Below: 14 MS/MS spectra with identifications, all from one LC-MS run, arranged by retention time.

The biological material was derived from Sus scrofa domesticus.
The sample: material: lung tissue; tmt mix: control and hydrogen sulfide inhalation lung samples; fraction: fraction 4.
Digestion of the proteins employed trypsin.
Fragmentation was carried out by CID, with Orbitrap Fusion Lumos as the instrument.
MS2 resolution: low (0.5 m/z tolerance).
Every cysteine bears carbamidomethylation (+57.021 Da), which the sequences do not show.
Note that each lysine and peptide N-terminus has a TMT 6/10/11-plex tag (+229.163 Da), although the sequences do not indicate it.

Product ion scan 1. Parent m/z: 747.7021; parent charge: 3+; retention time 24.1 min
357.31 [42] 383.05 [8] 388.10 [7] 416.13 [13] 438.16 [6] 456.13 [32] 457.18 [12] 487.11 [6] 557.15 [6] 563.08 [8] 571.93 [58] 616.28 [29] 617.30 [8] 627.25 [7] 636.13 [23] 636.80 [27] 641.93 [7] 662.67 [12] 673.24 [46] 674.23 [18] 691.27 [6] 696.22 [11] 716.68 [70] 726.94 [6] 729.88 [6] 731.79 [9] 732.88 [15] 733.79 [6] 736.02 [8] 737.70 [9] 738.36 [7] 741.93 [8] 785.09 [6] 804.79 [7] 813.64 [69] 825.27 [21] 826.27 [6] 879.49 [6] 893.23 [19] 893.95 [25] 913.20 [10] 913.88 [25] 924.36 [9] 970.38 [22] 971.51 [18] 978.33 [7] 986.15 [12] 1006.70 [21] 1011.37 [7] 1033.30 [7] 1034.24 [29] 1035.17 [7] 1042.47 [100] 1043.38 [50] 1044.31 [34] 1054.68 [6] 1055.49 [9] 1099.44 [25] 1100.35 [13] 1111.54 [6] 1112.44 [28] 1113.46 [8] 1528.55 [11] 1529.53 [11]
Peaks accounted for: 813.64 = y15++; 571.93 = y10++; 673.24 = b5; 357.31 = y6++; 456.13 = y4; 1034.24 = b18++; 616.28 = b4; 636.80 = y11++; 1099.44 = b9; 913.88 = y17++; 970.38 = b8; 825.27 = y7-NH3; 893.23 = b15++; 674.23 = b5 13C; 1100.35 = b9 13C; 416.13 = b2; 457.18 = y4 13C; 1529.53 = b13 13C; 1528.55 = b13; 696.22 = y6-NH3; 924.36 = y8-NH3; 617.30 = b4 13C; 741.93 = prec-H2O+++; 1011.37 = y9-NH3; 641.93 = b11-H2O++; 388.10 = a2; 627.25 = y11-H2O++; 826.27 = y7-NH3 13C; 438.16 = y4-H2O; 487.11 = b3; 785.09 = y14++; 691.27 = b12-H2O++
Potential peptides:
1. GEAEGAPEENSVETRPSPR (99%)
Elemental formula: C89[13C]4H150N27[15N]O36
Precursor mass error: -1.2 ppm
Share of listed intensity explained: 53%
Residues the ladder does not order: G1-E2, A6-E8, N10-E13, T14-R15, P16-P18

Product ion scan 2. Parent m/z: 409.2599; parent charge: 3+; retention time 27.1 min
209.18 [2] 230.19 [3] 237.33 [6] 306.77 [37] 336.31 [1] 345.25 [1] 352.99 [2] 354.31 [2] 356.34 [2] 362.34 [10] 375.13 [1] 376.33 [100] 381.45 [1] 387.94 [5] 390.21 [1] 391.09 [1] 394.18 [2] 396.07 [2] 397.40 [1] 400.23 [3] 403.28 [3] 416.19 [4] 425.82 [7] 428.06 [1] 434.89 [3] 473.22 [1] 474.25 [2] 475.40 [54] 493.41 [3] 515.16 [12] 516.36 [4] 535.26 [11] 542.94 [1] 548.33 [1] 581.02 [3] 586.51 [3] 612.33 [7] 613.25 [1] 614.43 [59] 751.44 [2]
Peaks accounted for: 376.33 = y1; 614.43 = b4; 475.40 = y2; 306.77 = y3++; 515.16 = b3; 612.33 = y3; 425.82 = b6++; 416.19 = b2; 516.36 = b3 13C; 356.34 = y4++; 613.25 = y3 13C
Potential peptides:
1. GEVVHVK (99%)
Elemental formula: C50[13C]8H98N12[15N]2O14
Precursor mass error: -1.4 ppm
Share of listed intensity explained: 79%
Residues the ladder does not order: G1-E2

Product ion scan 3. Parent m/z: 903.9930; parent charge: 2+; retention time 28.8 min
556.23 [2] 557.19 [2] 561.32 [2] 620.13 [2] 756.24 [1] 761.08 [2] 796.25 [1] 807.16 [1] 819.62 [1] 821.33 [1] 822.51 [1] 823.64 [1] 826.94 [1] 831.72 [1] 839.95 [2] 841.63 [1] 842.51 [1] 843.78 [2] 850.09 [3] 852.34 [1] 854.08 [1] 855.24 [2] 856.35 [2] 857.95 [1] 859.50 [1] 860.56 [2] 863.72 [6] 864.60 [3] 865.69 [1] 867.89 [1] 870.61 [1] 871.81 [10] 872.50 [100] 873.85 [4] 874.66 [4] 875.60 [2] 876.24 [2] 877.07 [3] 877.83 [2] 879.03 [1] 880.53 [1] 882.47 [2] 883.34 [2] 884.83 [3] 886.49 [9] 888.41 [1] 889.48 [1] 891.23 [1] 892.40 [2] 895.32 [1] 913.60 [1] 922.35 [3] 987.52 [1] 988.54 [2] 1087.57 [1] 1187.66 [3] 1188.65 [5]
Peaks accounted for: 1187.66 = y9
Potential peptides:
1. M(ox)QDTVVQAQGQK (90%)
Elemental formula: C70[13C]8H133N19[15N]2O25S
Precursor mass error: +0.2 ppm
Share of listed intensity explained: 1%
Residues the ladder does not order: M1-D3, T4-K12

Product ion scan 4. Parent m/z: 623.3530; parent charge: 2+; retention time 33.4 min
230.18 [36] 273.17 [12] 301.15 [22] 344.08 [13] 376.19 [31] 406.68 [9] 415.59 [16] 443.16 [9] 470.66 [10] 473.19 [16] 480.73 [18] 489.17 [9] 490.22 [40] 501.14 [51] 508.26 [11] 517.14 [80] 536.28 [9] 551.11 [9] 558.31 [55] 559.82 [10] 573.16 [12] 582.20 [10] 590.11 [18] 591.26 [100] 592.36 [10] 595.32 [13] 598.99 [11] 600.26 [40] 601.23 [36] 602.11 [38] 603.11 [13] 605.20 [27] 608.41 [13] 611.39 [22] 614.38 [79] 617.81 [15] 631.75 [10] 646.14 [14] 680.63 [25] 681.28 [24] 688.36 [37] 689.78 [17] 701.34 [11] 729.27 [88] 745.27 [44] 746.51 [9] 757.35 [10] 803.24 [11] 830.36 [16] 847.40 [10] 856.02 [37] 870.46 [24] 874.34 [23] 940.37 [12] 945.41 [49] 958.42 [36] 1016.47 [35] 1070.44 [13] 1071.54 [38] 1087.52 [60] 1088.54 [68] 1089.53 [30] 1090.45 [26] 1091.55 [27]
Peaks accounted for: 729.27 = b5; 517.14 = y4; 614.38 = prec-H2O++; 501.14 = b3; 945.41 = y8; 745.27 = y6; 600.26 = b4; 1071.54 = b8; 958.42 = b7; 874.34 = y7; 301.15 = b1; 473.19 = a3; 830.36 = b6; 646.14 = y5; 344.08 = a2; 940.37 = b7-H2O; 273.17 = a1; 701.34 = a5; 582.20 = b4-H2O
Potential peptides:
1. AAEVETQLR (99%)
Elemental formula: C50[13C]4H93N14[15N]O18
Precursor mass error: -1.0 ppm
Share of listed intensity explained: 38%
Residues the ladder does not order: none

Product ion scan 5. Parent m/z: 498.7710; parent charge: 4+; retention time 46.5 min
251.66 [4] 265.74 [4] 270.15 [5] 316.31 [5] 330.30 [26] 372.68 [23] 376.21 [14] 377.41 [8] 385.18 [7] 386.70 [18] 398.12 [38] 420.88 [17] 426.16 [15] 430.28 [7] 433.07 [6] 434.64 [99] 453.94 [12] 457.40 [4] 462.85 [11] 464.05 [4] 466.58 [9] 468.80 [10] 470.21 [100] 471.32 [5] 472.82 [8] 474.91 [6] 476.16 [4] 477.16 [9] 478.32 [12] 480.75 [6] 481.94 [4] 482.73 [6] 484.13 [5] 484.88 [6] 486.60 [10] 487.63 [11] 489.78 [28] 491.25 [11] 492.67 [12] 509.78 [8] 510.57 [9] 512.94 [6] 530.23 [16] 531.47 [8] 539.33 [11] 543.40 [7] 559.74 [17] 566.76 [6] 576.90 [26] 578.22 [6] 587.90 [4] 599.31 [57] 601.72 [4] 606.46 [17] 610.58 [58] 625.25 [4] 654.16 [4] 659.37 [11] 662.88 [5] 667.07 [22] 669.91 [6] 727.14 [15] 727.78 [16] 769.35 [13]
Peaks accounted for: 576.90 = b8++; 420.88 = y7++; 727.78 = b10++; 426.16 = y4; 539.33 = y5; 669.91 = b9++; 512.94 = b7++; 484.88 = y8++
Potential peptides:
1. VARPEELQWDLGGHR (90%)
Elemental formula: C85[13C]4H139N26[15N]O25
Precursor mass error: +0.4 ppm
Share of listed intensity explained: 11%
Residues the ladder does not order: V1-L7, G12-R15

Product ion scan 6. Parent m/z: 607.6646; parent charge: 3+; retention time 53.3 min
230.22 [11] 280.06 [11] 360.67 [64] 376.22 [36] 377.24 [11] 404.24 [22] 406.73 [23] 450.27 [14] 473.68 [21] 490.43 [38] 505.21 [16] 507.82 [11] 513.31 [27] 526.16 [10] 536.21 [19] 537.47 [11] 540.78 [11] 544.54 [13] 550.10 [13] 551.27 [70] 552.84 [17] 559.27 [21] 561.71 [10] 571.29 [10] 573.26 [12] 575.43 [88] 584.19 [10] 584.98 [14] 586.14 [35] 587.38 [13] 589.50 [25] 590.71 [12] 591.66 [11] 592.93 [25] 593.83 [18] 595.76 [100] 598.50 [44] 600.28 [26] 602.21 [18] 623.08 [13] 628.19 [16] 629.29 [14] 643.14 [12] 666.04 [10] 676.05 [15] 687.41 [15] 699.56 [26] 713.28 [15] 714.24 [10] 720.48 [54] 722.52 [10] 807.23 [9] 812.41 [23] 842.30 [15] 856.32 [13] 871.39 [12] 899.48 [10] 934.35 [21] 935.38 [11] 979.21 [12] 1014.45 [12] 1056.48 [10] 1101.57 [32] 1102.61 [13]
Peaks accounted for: 551.27 = b8++; 360.67 = y4++; 720.48 = y4; 376.22 = y1; 586.14 = b3; 1101.57 = b8; 699.56 = b4; 812.41 = b5; 404.24 = y5++; 536.21 = y2; 505.21 = y7++; 450.27 = b6++; 1102.61 = b8 13C; 1014.45 = b7; 377.24 = y1 13C; 507.82 = b7++; 561.71 = y8++; 899.48 = b6; 807.23 = y5
Potential peptides:
1. ENLLLSDSPSCK (99%)
Elemental formula: C72[13C]8H135N17[15N]2O26S
Precursor mass error: -2.0 ppm
Share of listed intensity explained: 36%
Residues the ladder does not order: E1-L3, P9-S10

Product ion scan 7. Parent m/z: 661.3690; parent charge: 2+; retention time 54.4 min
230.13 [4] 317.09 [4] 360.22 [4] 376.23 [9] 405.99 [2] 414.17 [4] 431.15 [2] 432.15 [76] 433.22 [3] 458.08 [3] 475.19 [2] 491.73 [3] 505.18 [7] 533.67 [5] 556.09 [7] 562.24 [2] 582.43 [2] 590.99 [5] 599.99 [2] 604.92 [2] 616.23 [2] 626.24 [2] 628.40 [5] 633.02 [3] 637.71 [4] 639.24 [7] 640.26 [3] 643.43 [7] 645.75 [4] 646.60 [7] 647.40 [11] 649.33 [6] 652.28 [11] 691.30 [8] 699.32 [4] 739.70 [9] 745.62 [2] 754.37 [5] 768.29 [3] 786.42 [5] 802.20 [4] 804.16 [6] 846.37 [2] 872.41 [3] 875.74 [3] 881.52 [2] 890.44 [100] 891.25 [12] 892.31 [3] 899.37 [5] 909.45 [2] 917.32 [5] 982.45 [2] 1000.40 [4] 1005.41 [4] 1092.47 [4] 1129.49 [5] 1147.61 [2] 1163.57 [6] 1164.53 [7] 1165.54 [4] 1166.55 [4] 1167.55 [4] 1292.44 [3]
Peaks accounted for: 890.44 = y8; 432.15 = b2; 891.25 = y8 13C; 652.28 = prec-H2O++; 786.42 = b6; 1129.49 = b9-H2O; 628.40 = b4; 899.37 = b7; 699.32 = b5; 1000.40 = b8; 414.17 = b2-H2O; 317.09 = b1; 1005.41 = y9; 433.22 = b2 13C; 768.29 = b6-H2O; 872.41 = y8-H2O; 982.45 = b8-H2O; 1147.61 = b9; 881.52 = b7-H2O
Potential peptides:
1. SDPVASLTFR (99%)
Elemental formula: C56[13C]4H97N14[15N]O18
Precursor mass error: -0.5 ppm
Share of listed intensity explained: 56%
Residues the ladder does not order: P3-V4

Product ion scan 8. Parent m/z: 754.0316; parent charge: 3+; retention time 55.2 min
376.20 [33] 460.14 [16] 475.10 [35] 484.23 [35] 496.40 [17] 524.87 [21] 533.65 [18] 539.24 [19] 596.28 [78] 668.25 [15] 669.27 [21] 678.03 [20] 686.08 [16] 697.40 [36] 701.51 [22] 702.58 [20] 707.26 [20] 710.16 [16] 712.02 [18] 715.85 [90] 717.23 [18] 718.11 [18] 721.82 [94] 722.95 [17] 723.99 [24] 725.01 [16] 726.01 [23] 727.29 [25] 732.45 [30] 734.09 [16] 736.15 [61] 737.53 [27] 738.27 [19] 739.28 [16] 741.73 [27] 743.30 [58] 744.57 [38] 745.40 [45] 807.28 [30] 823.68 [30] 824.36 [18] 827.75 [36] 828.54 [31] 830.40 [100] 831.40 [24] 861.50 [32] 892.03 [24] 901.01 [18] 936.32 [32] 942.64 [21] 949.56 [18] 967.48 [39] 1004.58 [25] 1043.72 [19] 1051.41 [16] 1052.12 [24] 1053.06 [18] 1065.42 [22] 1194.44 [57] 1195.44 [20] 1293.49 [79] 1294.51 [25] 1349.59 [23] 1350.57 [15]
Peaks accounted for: 830.40 = y5; 715.85 = b10++; 1293.49 = b9; 596.28 = y3; 743.30 = y4; 1194.44 = b8; 967.48 = y6; 827.75 = y12++; 484.23 = y6++; 376.20 = y1; 936.32 = b6; 861.50 = b13++; 807.28 = b5; 727.29 = y10++; 1294.51 = b9 13C; 892.03 = y13-H2O++; 831.40 = y5 13C; 1065.42 = b7; 1195.44 = b8 13C; 539.24 = y2; 533.65 = y7++ or b7++; 901.01 = y13++; 460.14 = b2
Potential peptides:
1. DDFAEEEEVHSFGYK (99%)
Elemental formula: C96[13C]8H148N20[15N]2O34
Precursor mass error: -0.3 ppm
Share of listed intensity explained: 47%
Species: Sus scrofa
Residues the ladder does not order: D1-D2, A4-E5

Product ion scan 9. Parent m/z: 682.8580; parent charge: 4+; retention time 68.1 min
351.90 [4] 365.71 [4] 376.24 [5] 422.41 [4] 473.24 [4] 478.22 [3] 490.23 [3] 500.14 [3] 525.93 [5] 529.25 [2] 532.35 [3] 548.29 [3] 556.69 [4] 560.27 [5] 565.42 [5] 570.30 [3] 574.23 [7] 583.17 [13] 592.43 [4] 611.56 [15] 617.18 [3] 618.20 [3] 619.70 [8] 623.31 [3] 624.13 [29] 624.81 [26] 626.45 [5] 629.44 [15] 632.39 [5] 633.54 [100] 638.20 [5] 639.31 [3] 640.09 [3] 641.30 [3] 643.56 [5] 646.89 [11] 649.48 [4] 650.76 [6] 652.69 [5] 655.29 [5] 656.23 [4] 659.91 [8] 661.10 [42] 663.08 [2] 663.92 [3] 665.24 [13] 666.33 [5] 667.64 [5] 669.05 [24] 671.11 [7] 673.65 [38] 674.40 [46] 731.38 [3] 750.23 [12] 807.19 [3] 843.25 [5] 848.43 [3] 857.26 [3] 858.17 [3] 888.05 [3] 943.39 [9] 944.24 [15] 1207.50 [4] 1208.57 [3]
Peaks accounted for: 633.54 = b3; 661.10 = y15-H2O+++; 629.44 = y14+++; 943.39 = y14++; 560.27 = y3; 376.24 = y1
Potential peptides:
1. CENPLPEQAFFVLHEQPSK (85%)
Elemental formula: C118[13C]8H192N28[15N]2O35S
Precursor mass error: -2.5 ppm
Share of listed intensity explained: 29%
Residues the ladder does not order: C1-N3, P4-L5, P6-Q16, P17-S18

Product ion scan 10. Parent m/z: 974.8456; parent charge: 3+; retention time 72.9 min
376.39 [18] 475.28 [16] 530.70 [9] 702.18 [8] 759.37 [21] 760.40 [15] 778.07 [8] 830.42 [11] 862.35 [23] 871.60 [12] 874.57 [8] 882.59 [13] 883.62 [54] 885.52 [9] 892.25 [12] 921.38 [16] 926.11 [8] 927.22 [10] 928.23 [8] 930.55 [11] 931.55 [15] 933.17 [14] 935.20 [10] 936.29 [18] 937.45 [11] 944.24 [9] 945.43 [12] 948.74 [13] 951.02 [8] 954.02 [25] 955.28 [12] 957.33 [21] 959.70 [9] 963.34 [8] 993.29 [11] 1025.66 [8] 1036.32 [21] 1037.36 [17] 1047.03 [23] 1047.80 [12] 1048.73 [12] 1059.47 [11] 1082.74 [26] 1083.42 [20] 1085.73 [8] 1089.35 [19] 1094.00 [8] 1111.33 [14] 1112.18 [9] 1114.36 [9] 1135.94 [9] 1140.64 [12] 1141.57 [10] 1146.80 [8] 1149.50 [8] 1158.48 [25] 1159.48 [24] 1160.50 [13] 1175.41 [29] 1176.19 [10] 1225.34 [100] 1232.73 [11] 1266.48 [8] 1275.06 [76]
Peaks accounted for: 1082.74 = b17++; 1158.48 = b8; 1047.03 = b16++; 759.37 = y5; 376.39 = y1; 475.28 = y2; 1111.33 = b18++; 1140.64 = y8; 892.25 = b14++; 830.42 = y6; 1059.47 = b7; 1141.57 = y8 13C; 1114.36 = y18++
Potential peptides:
1. HELSAEYVPDPESVFYAGQVVK (99%)
Elemental formula: C129[13C]8H206N28[15N]2O40
Precursor mass error: -2.3 ppm
Share of listed intensity explained: 20%
Residues the ladder does not order: H1-S4, A5-Y7, P9-V14, F15-Y16, Q19-V20

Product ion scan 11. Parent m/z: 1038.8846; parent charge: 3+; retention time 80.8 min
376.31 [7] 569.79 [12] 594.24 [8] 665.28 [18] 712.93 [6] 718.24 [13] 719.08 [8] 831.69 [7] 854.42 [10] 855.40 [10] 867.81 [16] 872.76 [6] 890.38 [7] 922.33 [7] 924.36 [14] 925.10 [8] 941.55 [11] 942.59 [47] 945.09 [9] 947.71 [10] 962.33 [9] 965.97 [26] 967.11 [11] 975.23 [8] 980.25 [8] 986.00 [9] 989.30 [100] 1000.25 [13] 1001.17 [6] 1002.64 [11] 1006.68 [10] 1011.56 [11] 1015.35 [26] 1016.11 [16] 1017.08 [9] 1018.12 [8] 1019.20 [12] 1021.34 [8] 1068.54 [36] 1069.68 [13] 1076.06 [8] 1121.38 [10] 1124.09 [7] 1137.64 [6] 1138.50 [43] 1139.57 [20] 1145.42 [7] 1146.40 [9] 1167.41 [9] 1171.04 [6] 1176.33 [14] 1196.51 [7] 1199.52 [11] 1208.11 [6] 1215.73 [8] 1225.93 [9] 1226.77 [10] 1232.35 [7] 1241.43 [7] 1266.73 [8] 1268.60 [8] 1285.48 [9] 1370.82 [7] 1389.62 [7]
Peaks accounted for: 989.30 = y16++ or b17++; 1138.50 = y8; 1139.57 = y8 13C; 665.28 = y4; 1176.33 = b20++; 941.55 = b7; 854.42 = b6; 1225.93 = b21++; 1285.48 = y9; 594.24 = y3; 925.10 = y15++; 1268.60 = y9-NH3; 1266.73 = b10; 376.31 = y1; 1137.64 = b9
Potential peptides:
1. LIAVDISPVESTSSSNFPNYVAAM(ox)K (90%)
Elemental formula: C133[13C]8H226N30[15N]2O44S
Precursor mass error: -1.3 ppm
Share of listed intensity explained: 34%
Residues the ladder does not order: L1-I6, P8-V9, S11-N16, P18-Y20, A23-M24

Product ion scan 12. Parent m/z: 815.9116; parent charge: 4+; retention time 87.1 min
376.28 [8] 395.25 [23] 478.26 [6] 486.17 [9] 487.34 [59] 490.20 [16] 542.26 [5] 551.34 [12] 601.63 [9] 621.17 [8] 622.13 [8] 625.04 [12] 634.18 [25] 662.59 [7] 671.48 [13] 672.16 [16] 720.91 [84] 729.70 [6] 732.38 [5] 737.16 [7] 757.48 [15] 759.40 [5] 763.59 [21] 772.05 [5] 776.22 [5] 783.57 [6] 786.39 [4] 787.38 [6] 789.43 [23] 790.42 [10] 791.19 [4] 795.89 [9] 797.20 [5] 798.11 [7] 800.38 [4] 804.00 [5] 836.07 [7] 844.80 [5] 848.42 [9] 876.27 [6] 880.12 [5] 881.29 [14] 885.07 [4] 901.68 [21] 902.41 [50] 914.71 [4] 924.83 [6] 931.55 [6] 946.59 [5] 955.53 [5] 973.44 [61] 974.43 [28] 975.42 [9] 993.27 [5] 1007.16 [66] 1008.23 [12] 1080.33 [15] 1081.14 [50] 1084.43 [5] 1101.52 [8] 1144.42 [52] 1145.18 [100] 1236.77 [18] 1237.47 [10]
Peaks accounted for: 1007.16 = b15++; 973.44 = y7; 487.34 = y7++; 1144.42 = b17++; 902.41 = b13++; 974.43 = y7 13C; 789.43 = y5; 395.25 = y5++; 1236.77 = b19++; 490.20 = y2 or b2; 1080.33 = b16++ or b7-H2O; 757.48 = b5-H2O; 551.34 = y8++; 625.04 = y9++; 790.42 = y5 13C; 848.42 = y20+++; 376.28 = y1; 1101.52 = y8; 621.17 = y3; 876.27 = y6; 844.80 = b12++; 1084.43 = y8-NH3; 955.53 = y7-H2O
Potential peptides:
1. FIIDGWHEMDSQNPLFQPSPAMNK (99%)
Elemental formula: C142[13C]8H224N34[15N]2O41S2
Precursor mass error: -0.8 ppm
Share of listed intensity explained: 49%
Species: Sus scrofa
Residues the ladder does not order: F1-D4, G5-Q12, P14-L15, P20-A21, M22-N23

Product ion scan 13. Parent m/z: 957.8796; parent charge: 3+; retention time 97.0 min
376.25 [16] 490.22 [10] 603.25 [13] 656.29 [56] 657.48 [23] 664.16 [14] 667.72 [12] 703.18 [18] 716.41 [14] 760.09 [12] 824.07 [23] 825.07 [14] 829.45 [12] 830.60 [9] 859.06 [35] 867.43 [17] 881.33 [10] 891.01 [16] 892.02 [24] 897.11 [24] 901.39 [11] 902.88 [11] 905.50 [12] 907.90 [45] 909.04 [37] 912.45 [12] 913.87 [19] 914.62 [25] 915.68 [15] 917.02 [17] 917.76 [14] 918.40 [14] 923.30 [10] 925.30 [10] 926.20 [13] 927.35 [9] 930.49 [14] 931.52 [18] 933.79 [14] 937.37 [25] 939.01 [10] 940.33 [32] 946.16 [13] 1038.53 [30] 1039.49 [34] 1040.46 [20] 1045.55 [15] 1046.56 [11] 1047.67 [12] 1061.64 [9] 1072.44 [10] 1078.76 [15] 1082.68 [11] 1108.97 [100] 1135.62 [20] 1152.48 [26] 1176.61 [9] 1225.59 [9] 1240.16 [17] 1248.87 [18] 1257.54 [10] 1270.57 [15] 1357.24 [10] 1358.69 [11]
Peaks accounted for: 1108.97 = b16++; 656.29 = y6; 657.48 = y6 13C; 913.87 = y15++; 1078.76 = y18++; 1045.55 = b7; 930.49 = b6; 716.41 = b4; 603.25 = b3; 829.45 = b5; 1046.56 = b7 13C; 1257.54 = b19++; 490.22 = b2
Potential peptides:
1. FLILITDGEAQDVVKDPAEALR (90%)
Elemental formula: C124[13C]8H217N29[15N]2O39
Precursor mass error: +0.4 ppm
Share of listed intensity explained: 26%
Residues the ladder does not order: F1-L2, G8-D16, P17-E19, A20-R22

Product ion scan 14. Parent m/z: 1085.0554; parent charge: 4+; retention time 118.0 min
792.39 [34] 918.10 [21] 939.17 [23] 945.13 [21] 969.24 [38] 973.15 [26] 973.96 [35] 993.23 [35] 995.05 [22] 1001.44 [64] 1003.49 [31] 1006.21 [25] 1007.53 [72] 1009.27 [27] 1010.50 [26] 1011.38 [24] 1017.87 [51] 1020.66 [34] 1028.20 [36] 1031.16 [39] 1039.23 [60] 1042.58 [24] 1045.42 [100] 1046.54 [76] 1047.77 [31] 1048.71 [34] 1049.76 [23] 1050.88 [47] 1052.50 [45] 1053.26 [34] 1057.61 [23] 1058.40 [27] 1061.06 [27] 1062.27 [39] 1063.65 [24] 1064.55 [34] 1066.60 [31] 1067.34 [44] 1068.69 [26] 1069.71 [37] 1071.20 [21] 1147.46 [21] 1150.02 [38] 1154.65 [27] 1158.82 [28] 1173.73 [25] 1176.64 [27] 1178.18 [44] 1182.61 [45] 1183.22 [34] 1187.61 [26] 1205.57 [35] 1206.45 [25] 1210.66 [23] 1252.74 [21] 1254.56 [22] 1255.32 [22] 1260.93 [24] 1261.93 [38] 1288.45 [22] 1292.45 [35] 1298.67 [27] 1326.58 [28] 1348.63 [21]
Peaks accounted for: 1045.42 = y8; 1046.54 = y8 13C; 1205.57 = y9; 792.39 = y5; 1326.58 = b22++; 1298.67 = b10 or y21++; 1206.45 = y9 13C; 1260.93 = b21++
Potential peptides:
1. VGNVQELSELSEQVLETLHDAMHETLCPGVTDISK (90%)
Elemental formula: C180[13C]8H308N46[15N]2O64S2
Precursor mass error: -1.1 ppm
Share of listed intensity explained: 16%
Residues the ladder does not order: V1-A21, H23-L26, P28-V30, T31-K35